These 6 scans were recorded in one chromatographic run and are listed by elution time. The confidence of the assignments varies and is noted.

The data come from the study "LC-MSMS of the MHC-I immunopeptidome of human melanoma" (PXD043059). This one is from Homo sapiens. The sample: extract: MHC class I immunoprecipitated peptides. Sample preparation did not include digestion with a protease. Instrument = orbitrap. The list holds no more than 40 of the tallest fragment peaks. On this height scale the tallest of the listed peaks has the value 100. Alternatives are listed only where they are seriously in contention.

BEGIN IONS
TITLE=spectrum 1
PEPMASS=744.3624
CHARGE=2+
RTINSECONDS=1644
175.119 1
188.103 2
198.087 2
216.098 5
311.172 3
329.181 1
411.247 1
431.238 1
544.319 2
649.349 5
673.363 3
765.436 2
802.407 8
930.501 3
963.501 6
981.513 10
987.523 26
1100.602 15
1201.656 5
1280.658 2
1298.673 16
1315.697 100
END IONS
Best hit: no peptide assigned

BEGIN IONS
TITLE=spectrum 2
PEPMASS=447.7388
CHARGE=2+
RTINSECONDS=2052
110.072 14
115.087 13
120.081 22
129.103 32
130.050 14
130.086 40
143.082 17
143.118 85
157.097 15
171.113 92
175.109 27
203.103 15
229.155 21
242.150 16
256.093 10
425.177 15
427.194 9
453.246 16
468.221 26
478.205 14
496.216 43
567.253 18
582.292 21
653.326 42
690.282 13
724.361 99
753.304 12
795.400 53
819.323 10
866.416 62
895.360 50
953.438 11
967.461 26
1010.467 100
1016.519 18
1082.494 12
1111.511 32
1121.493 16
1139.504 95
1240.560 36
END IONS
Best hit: no confident match

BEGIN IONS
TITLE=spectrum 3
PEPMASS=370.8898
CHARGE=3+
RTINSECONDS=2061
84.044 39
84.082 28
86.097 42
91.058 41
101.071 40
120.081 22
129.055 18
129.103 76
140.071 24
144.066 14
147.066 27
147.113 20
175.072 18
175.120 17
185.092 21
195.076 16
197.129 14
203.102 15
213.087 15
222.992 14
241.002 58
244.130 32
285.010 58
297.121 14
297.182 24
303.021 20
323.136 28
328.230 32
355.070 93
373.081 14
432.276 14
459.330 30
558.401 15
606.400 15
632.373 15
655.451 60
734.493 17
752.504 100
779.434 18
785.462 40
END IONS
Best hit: ETQPPVALKK
Estimated confidence: 0.95
Alternative assignments: n/a
Modified residues: none; Share of listed intensity explained: 44%; Source protein: SERPINE1 mRNA-binding protein 1 (SERBP1, Q8NC51)
Matched peaks: immonium E-H2O (84.044) | immonium K-NH3 (84.082) | immonium L/I (86.097) | immonium Q (101.071) | y(1)-H2O (129.103) | y(1) (147.113) | a(2) (203.102) | b(2)-H2O (213.087) | y(6) 2+ (328.230) | y(8)-NH3 2+ (432.276) | y(4) (459.330) | y(5) (558.401) | internal-PPVALK (606.400) | y(6) (655.451) | y(7) (752.504)

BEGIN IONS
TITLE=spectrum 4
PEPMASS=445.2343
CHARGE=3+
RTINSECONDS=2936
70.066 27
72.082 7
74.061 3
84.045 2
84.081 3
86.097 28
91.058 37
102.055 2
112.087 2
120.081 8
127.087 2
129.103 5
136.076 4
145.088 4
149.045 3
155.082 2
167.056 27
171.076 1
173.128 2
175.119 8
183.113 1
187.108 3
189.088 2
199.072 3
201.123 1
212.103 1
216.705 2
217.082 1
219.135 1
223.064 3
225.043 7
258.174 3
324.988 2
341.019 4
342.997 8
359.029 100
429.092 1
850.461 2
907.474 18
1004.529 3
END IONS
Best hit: none found

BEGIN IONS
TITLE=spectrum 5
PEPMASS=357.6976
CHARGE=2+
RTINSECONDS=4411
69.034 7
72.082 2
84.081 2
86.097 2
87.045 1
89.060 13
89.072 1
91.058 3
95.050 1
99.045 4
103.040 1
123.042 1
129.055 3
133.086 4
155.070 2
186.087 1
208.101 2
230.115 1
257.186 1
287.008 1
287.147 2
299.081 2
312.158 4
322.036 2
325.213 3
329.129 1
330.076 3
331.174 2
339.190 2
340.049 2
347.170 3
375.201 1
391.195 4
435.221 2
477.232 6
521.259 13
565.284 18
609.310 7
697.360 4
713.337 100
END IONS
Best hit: no peptide assigned

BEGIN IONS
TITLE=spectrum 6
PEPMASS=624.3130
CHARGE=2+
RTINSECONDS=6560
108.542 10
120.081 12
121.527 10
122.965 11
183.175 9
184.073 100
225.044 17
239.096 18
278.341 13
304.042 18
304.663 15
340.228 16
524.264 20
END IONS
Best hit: no confident match